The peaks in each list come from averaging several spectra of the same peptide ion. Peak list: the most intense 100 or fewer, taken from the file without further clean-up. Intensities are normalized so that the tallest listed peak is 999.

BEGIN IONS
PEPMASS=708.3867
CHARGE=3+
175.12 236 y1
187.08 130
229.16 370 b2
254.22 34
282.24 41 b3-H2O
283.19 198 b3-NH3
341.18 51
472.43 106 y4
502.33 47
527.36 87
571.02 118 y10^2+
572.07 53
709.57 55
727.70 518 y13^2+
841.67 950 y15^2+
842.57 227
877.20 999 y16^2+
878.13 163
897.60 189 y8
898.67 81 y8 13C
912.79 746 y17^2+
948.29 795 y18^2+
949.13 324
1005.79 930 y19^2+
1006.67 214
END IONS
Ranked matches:
#1 IDAAAIDEALSRPAQEALLR: 0.99
Chemical formula: C91H155N27O31
Share of listed intensity explained: 82%
Order not fixed by the main ion series: I6-D7, E8-L10, S11-R12, P13-E16, A17-L19

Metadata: Species of origin: Zea mays. Fragmentation was carried out by HCD. Fragment m/z values are accurate only to about 0.5.